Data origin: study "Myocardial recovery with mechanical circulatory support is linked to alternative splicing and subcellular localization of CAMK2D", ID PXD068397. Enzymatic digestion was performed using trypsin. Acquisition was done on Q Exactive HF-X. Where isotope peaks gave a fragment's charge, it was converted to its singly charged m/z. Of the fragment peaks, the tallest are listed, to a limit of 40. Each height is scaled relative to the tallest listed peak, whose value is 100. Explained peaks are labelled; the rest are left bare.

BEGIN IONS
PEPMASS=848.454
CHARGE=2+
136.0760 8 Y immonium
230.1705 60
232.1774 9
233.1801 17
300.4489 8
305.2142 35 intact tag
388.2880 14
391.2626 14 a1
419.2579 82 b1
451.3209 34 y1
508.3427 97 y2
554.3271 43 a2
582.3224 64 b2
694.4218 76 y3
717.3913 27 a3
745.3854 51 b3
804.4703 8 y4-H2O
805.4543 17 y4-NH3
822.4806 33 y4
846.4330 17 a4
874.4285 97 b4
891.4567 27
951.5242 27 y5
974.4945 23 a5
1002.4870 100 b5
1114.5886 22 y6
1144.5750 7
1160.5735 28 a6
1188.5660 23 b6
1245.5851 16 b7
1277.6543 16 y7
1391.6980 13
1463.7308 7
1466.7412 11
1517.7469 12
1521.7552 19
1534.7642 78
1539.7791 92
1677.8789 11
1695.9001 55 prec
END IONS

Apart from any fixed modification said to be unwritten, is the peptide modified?
Yes, modified as follows: a TMTpro tag on the N-terminus and a TMTpro tag on K8.

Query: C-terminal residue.
Lysine (K)

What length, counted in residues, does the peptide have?
Residues: 8.

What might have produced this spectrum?
[TMTpro]-NYYEQWGK[TMTpro]
Probability correct: 99%
Other contenders: none in contention

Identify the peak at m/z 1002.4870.
mz=1002.4870; ion=b5; description=the first 5 residues (NYYEQ), charge 1+

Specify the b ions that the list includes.
b1, b2, b3, b4, b5, b6 and b7.

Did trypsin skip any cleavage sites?
No site was missed.

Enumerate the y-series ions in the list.
y1, y2, y3, y4, y5, y6 and y7.